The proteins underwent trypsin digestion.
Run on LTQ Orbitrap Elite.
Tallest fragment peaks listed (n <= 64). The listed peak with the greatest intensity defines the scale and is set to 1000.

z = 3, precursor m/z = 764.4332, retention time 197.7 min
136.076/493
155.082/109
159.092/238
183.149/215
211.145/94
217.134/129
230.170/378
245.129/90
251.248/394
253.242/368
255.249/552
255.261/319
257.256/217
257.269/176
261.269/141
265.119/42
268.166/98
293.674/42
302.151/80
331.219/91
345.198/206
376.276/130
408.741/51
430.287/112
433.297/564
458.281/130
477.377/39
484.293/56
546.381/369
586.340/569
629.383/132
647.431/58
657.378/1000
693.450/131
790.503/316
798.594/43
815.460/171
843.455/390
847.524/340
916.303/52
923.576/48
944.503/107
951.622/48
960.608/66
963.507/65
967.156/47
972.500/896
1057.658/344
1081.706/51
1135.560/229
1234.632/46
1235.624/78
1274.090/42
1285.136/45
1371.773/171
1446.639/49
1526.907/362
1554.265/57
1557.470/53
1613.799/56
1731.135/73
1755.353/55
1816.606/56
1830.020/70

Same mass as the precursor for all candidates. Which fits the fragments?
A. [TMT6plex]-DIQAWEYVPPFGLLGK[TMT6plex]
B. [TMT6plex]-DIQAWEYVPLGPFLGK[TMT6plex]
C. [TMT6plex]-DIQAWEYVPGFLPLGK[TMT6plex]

Candidate B, [TMT6plex]-DIQAWEYVPLGPFLGK[TMT6plex]. Matched b and y ions: 13 for A, 16 for B and 13 for C.

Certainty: very high
Fragment matches: 136.076 -> Y immonium, 155.082 -> internal GP, 159.092 -> W immonium, 183.149 -> internal PL-CO, 211.145 -> internal PL, 217.134 -> internal PF-CO, 230.170 -> cleaved tag, 245.129 -> internal PF, 268.166 -> internal PLG, 302.151 -> internal GPF, 345.198 -> b1, 376.276 -> y1, 430.287 -> a2, 433.297 -> y2, 458.281 -> b2, 546.381 -> y3, 586.340 -> b3, 629.383 -> a4, 657.378 -> b4, 693.450 -> y4, 790.503 -> y5, 815.460 -> a5, 843.455 -> b5, 847.524 -> y6, 944.503 -> a6, 960.608 -> y7, 972.500 -> b6, 1057.658 -> y8, 1135.560 -> b7, 1234.632 -> b8